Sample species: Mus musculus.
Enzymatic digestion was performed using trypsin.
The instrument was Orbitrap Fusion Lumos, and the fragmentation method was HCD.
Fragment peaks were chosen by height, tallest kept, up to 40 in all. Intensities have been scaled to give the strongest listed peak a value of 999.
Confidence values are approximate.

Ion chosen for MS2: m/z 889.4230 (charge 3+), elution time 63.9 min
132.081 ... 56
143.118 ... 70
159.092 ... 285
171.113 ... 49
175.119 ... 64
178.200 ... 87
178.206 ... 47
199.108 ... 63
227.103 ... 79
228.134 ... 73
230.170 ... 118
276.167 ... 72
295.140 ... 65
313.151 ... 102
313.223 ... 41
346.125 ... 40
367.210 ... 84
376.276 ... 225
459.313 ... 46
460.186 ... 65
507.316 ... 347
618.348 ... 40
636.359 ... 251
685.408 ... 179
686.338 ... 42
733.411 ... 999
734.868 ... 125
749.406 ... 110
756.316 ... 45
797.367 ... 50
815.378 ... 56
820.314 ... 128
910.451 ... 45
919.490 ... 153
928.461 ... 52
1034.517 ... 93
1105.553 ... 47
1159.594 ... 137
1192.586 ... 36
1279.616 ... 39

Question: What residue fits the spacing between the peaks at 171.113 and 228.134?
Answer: Between the peaks lies a gap of 57.021, matching glycine (G), for which the residue mass is 57.021.

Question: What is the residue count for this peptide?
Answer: The peptide is 22 residues long.

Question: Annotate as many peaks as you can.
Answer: 376.276 is y1, 507.316 is y2, 636.359 is y3, 733.411 is y4, 367.210 is y4 2+, 919.490 is y5, 1034.517 is y6, 1105.553 is y7, 1192.586 is y8, 1279.616 is y9, 171.113 is b2, 228.134 is b3, 686.338 is b7, 815.378 is b8, 928.461 is b9, 618.348 is y3-H2O, 797.367 is b8-H2O, 910.451 is b9-H2O, 143.118 is a2, 199.108 is internal PE-CO, 227.103 is internal PE, 295.140 is internal PSQ-H2O, 313.151 is internal PSQ, 346.125 is internal ESE, 460.186 is internal PSQM[Oxidation], 159.092 is immonium W, 230.170 is cleaved tag

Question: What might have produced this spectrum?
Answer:
1) GLGLESEELPSQM[Oxidation]SSADWPEMK[TMT6plex] (0.95)

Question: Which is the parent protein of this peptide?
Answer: Alpha-methylacyl-CoA racemase (Amacr, O09174), residues 246 to 267.

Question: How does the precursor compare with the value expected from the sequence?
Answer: Calculation gives m/z 889.4224, hence an error of +0.7 ppm.

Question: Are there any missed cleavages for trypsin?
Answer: Missed sites: 0.

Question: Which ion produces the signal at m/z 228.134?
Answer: The peak at m/z 228.134 is the ion b3, which here means the first 3 residues (GLG), charge 1+.